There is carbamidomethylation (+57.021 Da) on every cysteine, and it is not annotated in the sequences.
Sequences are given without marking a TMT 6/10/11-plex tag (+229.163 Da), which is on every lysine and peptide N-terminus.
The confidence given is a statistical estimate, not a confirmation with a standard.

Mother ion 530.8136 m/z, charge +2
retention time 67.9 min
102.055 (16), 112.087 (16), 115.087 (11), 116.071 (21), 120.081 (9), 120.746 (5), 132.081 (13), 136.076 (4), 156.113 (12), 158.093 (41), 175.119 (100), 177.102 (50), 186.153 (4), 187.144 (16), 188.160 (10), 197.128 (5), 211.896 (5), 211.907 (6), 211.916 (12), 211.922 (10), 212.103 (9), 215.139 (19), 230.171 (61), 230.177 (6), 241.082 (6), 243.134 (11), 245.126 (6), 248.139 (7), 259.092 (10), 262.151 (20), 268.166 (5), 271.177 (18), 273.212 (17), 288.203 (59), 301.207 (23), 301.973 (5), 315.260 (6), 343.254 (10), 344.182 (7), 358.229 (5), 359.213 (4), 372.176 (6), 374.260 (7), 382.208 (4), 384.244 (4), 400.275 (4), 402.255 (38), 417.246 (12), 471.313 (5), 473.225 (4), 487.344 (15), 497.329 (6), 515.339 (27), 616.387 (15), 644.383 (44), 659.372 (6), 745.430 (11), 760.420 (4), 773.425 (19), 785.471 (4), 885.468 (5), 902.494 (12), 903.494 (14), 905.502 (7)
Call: ATLEELR (prob. 75%); ATLEEIR (prob. 20%)
Leucine and isoleucine cannot be told apart here.
Neutral mass: 1059.613 Da
Ion assignments (top candidate): [(102.055, "E immonium"), (112.087, "R-NH3 immonium"), (158.093, "y1-NH3"), (175.119, "y1"), (187.144, "internal TL-CO"), (197.128, "internal TL-H2O"), (215.139, "internal TL"), (230.171, "intact tag"), (241.082, "internal EE-H2O"), (243.134, "internal LE"), (259.092, "internal EE"), (271.177, "y2-NH3"), (273.212, "a1"), (288.203, "y2"), (301.207, "b1"), (344.182, "internal TLE"), (372.176, "internal LEE"), (374.260, "a2"), (384.244, "b2-H2O"), (402.255, "b2"), (417.246, "y3"), (473.225, "internal TLEE"), (487.344, "a3"), (497.329, "b3-H2O"), (515.339, "b3"), (616.387, "a4"), (644.383, "b4"), (659.372, "y5"), (745.430, "a5"), (760.420, "y6"), (773.425, "b5")]

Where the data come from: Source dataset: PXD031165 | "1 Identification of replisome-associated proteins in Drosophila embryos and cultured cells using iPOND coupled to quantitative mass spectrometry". Species sampled: Drosophila melanogaster. Conditions of this sample: material: whole embryos; time: 3-5 h after egg laying (post-MZT); extract: iPOND streptavidin pull-down of EdU-labelled nascent chromatin; multiplexed conditions: EdU pulse and thymidine chase replicates. Protein digestion was performed with trypsin. Peptides were fragmented with HCD.